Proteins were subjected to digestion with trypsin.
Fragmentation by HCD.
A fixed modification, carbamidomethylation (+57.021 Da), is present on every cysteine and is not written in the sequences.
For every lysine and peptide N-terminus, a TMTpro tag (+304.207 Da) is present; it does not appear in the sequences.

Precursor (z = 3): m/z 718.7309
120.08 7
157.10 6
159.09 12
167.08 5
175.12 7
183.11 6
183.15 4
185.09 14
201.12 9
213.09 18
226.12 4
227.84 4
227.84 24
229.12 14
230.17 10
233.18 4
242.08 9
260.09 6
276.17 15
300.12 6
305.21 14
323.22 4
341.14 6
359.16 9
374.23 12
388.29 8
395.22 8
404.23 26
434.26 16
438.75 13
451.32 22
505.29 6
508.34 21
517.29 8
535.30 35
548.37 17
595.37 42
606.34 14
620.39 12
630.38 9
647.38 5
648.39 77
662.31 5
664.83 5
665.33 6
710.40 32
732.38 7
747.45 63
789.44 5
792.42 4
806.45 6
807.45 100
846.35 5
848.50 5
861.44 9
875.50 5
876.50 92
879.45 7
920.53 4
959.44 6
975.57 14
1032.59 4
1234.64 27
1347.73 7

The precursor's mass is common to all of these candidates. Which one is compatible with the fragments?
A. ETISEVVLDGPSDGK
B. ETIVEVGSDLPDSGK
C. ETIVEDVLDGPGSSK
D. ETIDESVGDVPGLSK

B - ETIVEVGSDLPDSGK. Count of matched b and y ions: 9 for A, 16 for B, 6 for C and 4 for D.

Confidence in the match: very high
Annotation: 157.10 int VG, 185.09 int PD-CO, 201.12 int VE-CO, 213.09 int PD, 229.12 int VE, 242.08 int GSD-H2O, 260.09 int GSD, 300.12 int PDS, 305.21 intact tag, 359.16 int VGSD, 395.22 y(5)-H2O++, 404.23 y(5)++, 434.26 b(1), 451.32 y(1), 508.34 y(2), 517.29 b(2)-H2O, 535.30 b(2), 595.37 y(3), 620.39 a(3), 630.38 b(3)-H2O, 648.39 b(3), 710.40 y(4), 747.45 b(4), 789.44 y(5)-H2O, 807.45 y(5), 848.50 a(5), 876.50 b(5), 920.53 y(6), 975.57 b(6), 1032.59 b(7), 1234.64 b(9), 1347.73 b(10)